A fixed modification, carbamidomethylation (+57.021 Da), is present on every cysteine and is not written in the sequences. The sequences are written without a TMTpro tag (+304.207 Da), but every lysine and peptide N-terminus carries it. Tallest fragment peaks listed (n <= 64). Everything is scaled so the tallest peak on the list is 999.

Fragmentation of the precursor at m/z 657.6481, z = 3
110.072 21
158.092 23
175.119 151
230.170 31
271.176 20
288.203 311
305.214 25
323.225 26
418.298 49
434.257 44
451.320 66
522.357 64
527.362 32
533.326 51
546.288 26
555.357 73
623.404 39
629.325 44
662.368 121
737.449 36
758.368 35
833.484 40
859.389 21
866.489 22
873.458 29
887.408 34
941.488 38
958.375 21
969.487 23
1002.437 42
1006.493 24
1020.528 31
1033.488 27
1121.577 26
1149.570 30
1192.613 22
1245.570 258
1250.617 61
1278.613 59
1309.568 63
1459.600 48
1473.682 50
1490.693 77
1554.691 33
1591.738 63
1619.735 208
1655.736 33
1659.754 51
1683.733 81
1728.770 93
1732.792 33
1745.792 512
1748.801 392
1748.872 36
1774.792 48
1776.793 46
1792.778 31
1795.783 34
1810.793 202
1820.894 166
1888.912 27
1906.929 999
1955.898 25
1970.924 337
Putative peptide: EVESRDEEM[Oxidation]EEIR
Probability correct: 0.99
Modified residues: oxidation on M9 | Chemical formula: C73[13C]7H132N20[15N]2O33S | Matched intensity: 39% | Bonds covered: 10 of 12 | Protein: Unconventional myosin-XVIIIa-like (LOC103067365, A0A9F2WHY3) | Protein positions: 143-155 | Neutral mass: 1969.922 Da | Order not fixed by the main ion series: S4-D6
Matched peaks: 158.092 -> y1-17, 175.119 -> y1, 271.176 -> y2-17, 288.203 -> y2, 305.214 -> intact tag, 434.257 -> b1, 533.326 -> b2, 546.288 -> y4, 629.325 -> y5-64, 662.368 -> b3, 758.368 -> y6-64, 887.408 -> y7-64, 1002.437 -> y8-64, 1020.528 -> b6, 1121.577 -> a7, 1149.570 -> b7, 1245.570 -> y10-64, 1250.617 -> a8, 1278.613 -> b8, 1309.568 -> y10, 1473.682 -> y12-64, 1490.693 -> b10-64, 1554.691 -> b10, 1619.735 -> b11-64, 1655.736 -> a11, 1683.733 -> b11, 1970.924 -> p

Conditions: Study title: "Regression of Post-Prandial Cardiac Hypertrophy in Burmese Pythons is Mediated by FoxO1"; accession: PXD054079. Species of origin: Python bivittatus. For digestion, trypsin was used. MS instrument: Q Exactive HF-X. Fragment m/z values are singly charged equivalents where a charge could be assigned, and as recorded otherwise.